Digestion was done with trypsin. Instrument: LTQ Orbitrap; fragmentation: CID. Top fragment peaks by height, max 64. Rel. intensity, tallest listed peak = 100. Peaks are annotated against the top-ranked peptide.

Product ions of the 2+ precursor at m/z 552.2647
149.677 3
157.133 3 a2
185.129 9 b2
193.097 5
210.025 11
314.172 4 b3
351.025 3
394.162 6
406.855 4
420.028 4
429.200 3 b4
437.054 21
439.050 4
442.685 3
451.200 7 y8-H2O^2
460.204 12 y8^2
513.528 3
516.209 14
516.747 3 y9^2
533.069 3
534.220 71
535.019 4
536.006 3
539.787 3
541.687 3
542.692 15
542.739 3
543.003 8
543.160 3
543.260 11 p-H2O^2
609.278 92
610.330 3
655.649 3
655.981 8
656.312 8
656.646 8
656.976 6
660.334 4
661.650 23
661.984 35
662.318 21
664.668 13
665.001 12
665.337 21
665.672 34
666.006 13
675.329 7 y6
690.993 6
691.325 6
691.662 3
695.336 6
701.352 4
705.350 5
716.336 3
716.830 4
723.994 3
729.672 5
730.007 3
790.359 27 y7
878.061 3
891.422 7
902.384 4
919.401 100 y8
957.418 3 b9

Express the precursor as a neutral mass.
Multiplying (m/z − 1.00728) by 2 gives a neutral mass of 1102.515 Da.

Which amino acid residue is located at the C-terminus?
That is lysine (K).

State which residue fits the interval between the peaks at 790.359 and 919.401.
The spacing of 129.042 matches glutamate (E), whose residue mass is 129.043.

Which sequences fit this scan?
{"AIEDDENGLK": "almost certain"}

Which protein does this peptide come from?
Replication-associated recombination protein A (G0Z31_00125, A0AAP6T9E4), residues 163 to 172 (other genes whose proteins hold it: 3).